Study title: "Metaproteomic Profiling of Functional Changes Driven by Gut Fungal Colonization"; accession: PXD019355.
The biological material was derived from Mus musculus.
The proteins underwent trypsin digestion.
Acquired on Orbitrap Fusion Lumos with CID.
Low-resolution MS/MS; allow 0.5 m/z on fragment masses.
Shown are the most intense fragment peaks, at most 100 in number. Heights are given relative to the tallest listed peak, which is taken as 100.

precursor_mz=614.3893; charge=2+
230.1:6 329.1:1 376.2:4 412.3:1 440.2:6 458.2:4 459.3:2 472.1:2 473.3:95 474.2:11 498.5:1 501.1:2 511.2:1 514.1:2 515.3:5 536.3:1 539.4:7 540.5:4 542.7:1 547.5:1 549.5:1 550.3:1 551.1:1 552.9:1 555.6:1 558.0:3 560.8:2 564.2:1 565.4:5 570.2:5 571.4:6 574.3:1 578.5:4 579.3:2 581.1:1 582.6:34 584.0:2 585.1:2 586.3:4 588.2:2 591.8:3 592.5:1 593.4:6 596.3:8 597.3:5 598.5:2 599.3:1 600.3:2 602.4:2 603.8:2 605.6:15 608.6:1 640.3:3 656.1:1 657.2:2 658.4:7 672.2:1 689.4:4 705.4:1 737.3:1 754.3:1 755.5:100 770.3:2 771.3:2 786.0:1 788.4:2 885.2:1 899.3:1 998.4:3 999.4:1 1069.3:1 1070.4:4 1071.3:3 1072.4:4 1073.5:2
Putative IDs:
1) (tmt)-VEIPSPK(tmt)	40%
2) (tmt)-VELPSPK(tmt)	40%
3) (tmt)-PLVTDPK(tmt)	10%
Labelled peaks, assuming the first: [(376.2, "y1"), (440.2, "b2-H2O"), (458.2, "b2"), (473.3, "y2"), (474.2, "y2 M+1"), (571.4, "b3"), (605.6, "parent-H2O 2+"), (755.5, "b5")]